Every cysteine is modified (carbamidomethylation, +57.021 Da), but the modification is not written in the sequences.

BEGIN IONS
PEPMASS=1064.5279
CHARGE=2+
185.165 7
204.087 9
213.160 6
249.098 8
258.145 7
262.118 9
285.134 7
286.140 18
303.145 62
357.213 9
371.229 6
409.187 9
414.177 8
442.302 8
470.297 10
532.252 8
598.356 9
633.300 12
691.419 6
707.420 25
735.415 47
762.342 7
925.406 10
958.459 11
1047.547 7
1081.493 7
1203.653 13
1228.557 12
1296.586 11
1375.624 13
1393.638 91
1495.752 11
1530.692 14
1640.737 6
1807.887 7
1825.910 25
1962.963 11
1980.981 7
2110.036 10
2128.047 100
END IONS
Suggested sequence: LVSGIQHPGSAGVYETTQHF (99%)
Modifications: none
Chemical formula: C95H142N26O30
Calculated monoisotopic mass: 2127.0385 Da
Precursor error: +1.3 ppm
Share of listed intensity explained: 85%
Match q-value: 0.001
Protein match: Protein ERGIC-53 (Lman1, Q9D0F3)
Position in protein: 424-443
Taxon: Mus musculus
Peptide ends: one end was not made by the enzyme
Order not fixed by the main ion series: L1-V2, S3-G4, G9-A11, G12-V13, T17-Q18
Peaks accounted for:
  185.17 a2+
  213.16 b2+
  258.15 internal-SGI
  285.13 y2-H2O+
  303.15 y2+
  357.21 b4+
  414.18 y3-NH3+
  442.30 a5+
  470.30 b5+
  532.25 y4+
  598.36 b6+
  633.30 y5+
  707.42 a7+
  735.42 b7+
  762.34 y6+
  925.41 y7+
  958.46 y18++
  1081.49 y9+
  1203.65 b13+
  1296.59 y12+
  1375.62 y13-H2O+
  1393.64 y13+
  1495.75 b15+
  1530.69 y14+
  1640.74 y15-H2O+
  1807.89 b18-H2O+
  1825.91 b18+
  1962.96 b19+
  2128.05 p+

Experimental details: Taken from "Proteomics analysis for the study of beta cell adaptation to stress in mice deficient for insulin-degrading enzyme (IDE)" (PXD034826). The sample under study is from Mus musculus. Protein cleavage by trypsin. Mass spectrometer: timsTOF. The peak lists were processed by MaxQuant, which moves fragments of known charge to their 1+ m/z.